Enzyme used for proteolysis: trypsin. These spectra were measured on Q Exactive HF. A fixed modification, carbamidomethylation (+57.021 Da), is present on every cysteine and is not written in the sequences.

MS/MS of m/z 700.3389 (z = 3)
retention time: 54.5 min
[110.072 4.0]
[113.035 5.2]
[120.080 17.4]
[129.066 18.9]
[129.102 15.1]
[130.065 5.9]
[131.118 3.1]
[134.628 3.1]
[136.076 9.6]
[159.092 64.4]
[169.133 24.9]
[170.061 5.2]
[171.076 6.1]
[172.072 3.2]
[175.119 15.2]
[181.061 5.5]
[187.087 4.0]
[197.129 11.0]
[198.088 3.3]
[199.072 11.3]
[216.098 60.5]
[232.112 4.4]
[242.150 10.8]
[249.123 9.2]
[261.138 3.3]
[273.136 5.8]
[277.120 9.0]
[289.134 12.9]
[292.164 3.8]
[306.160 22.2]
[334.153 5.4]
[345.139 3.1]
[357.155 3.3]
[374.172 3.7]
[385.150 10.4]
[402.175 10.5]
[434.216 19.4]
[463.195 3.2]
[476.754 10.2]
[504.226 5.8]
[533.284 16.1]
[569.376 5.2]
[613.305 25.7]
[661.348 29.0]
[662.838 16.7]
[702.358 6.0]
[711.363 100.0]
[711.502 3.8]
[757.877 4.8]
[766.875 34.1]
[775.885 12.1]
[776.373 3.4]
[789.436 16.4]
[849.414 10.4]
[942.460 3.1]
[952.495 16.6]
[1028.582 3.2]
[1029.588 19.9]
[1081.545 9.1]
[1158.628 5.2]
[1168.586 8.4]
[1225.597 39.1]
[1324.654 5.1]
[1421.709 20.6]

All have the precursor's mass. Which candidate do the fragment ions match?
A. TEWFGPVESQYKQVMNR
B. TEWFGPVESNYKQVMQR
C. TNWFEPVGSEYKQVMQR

Chosen: C (TNWFEPVGSEYKQVMQR). Matched fragment ions of the b and y series: 1 for A, 7 for B and 20 for C.

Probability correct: 99%
Matched peaks:
m/z 175.12: y(1)
m/z 434.22: y(3)
m/z 533.28: y(4)
m/z 661.35: y(5)
m/z 789.44: y(6)
m/z 952.50: y(7)
m/z 476.75: y(7) 2+
m/z 1081.55: y(8)
m/z 1168.59: y(9)
m/z 1225.60: y(10)
m/z 613.31: y(10) 2+
m/z 1324.65: y(11)
m/z 662.84: y(11) 2+
m/z 1421.71: y(12)
m/z 711.36: y(12) 2+
m/z 775.89: y(13) 2+
m/z 849.41: y(14) 2+
m/z 942.46: y(15) 2+
m/z 216.10: b(2)
m/z 402.18: b(3)
m/z 702.36: y(12)-H2O 2+
m/z 766.88: y(13)-H2O 2+
m/z 198.09: b(2)-H2O
m/z 199.07: b(2)-NH3
m/z 385.15: b(3)-NH3
m/z 169.13: PV-CO internal
m/z 197.13: PV internal
m/z 249.12: FE-CO internal
m/z 277.12: FE internal
m/z 292.16: YK internal
m/z 306.16: WF-CO internal
m/z 334.15: WF internal
m/z 374.17: FEP internal
m/z 463.20: WFE internal
m/z 120.08: Imm-F
m/z 136.08: Imm-Y
m/z 159.09: Imm-W